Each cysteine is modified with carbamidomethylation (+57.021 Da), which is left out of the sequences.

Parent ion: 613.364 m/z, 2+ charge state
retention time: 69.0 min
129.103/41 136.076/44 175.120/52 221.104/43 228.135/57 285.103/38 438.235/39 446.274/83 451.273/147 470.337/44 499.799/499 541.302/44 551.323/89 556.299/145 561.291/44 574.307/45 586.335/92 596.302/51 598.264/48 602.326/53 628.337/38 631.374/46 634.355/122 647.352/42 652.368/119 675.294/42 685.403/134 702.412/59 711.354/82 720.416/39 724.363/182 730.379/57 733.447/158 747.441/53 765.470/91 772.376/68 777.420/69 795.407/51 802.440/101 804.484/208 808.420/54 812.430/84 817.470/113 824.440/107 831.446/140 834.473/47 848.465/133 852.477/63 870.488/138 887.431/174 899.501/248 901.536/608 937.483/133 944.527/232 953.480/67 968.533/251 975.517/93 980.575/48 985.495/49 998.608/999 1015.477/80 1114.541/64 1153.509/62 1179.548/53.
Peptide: VQPPATALTLSK
Probability: 0.90
Elemental formula: C55H96N14O17
Calculated mass: 1224.7078 Da
Bonds covered: 4 of 11
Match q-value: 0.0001
Residues the ladder does not order: V1-Q2, T6-K12
Identified fragments:
y1-H2O: 129.103
b2: 228.135
int(PPATA): 438.235
y9++: 451.273
y10++: 499.799
int(PPATAL): 551.323
b7-H2O: 647.352
y7: 733.447
y8: 804.484
y9: 901.536
y10-H2O: 980.575

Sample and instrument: Organisms in this study: Homo sapiens and Toxoplasma gondii RH. Sample details: strain: RH AP2XII-1 mAID / AP2XI-2 mAID; material: infected human foreskin fibroblast cells; genotype: AP2XII-1 and AP2XI-2 conditional double knockdown (auxin-inducible degron); treatment: indole-3-acetic acid (AP2 depletion); time: 48 h; medium: DMEM with 10% fetal bovine serum. The proteins underwent trypsin digestion. MS/MS acquired on Q Exactive HF.